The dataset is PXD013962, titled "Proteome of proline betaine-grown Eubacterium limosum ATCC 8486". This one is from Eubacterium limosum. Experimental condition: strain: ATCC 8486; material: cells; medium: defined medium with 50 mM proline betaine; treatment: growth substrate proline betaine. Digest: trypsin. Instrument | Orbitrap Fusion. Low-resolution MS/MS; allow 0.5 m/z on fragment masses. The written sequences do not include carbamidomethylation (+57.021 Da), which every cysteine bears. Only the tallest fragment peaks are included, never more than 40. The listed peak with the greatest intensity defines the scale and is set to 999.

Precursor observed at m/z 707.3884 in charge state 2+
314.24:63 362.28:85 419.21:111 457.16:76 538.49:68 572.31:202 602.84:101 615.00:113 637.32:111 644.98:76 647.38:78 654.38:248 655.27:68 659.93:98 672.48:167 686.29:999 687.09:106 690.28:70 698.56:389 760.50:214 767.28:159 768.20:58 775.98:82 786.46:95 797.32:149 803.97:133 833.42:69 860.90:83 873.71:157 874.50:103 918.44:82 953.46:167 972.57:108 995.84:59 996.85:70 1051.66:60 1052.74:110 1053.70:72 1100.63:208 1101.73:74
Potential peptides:
* NAQGAVLIEVGNTK, 99%
Theoretical neutral mass: 1412.7623 Da
Bond coverage: 8 of 13
Species: Eubacterium limosum
Precursor neutral mass: 1412.762 Da
Order not fixed by the main ion series: N1-A2, G4-A5, E9-V10, N12-K14
Annotated peaks:
parent-H2O(2+)	698.56
b7	654.38
y7	760.50
y11	1100.63
b8	767.28
y8	873.71
y12(2+)	615.00
y4	419.21
b7-NH3	637.32
b11	1052.74
y9	972.57
y3	362.28
y6	647.38
y11+i	1101.73
b11+i	1053.70
b7+i	655.27
b3	314.24
b8+i	768.20